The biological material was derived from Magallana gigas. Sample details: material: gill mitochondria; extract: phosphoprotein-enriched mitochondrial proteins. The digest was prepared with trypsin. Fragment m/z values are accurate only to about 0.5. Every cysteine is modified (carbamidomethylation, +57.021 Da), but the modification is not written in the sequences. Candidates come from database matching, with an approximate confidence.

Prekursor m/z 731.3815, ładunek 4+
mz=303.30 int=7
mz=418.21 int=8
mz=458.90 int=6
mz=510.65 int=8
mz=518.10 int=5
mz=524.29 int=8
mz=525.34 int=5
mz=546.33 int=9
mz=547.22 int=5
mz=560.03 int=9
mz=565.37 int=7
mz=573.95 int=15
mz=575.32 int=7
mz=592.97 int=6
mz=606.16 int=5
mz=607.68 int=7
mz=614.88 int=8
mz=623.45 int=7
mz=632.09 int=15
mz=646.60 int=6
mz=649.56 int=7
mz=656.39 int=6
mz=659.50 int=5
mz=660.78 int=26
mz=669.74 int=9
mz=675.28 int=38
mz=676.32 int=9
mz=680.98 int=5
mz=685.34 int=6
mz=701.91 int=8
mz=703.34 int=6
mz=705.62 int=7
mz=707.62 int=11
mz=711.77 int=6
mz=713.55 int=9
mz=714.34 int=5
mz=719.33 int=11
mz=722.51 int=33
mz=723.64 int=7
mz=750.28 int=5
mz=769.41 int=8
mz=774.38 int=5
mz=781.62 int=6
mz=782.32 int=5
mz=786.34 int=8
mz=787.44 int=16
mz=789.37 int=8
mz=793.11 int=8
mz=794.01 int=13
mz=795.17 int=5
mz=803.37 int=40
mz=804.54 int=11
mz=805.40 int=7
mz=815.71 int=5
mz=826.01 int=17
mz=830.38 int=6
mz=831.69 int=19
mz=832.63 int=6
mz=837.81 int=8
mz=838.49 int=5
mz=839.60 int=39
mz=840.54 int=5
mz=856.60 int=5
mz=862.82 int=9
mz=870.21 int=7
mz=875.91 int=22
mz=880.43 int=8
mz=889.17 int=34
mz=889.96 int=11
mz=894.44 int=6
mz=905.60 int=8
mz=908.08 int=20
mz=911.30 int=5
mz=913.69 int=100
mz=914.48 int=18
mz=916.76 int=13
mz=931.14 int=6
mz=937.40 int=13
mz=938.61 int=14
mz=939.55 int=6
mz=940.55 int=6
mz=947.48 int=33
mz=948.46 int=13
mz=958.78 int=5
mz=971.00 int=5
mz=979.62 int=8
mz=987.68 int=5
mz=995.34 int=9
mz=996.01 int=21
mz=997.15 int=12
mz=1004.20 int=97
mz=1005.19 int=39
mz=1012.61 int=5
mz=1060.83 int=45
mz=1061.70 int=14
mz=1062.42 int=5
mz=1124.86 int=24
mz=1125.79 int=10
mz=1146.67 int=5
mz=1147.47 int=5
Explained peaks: y(22)^3+ at 913.69, b(17)^2+ at 1004.20, b(18)^2+ at 1060.83, y(6) at 803.37, y(13)^2+ at 839.60, y(5) at 675.28, y(14)^2+ at 889.17, b(16)^2+ at 947.48, b(19)^2+ at 1124.86, b(14)^2+ at 826.01, b(10)^2+ at 573.95, y(15)^2+ or b(16)-18^2+ at 938.61, y(23)^3+ at 937.40, b(18)^3+ at 707.62, y(6) isotope at 804.54, y(5) isotope at 676.32, y(16)^2+ or b(17)-18^2+ at 995.34, y(4) at 546.33, y(6)-17 at 786.34, y(3) at 418.21, y(2) at 303.30, b(10) at 1146.67
Possible peptides:
- LANLQQHELVVNQYKDIIQEQDQR 99%
PTMs: none
Elemental formula: C126H204N38O42
Matched intensity: 45%
Bond coverage: 12 of 23
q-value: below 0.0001
Precursor neutral mass: 2921.497 Da
Residues whose order the peaks leave open: N3-V10, N12-Y14, K15-D16, Q23-R24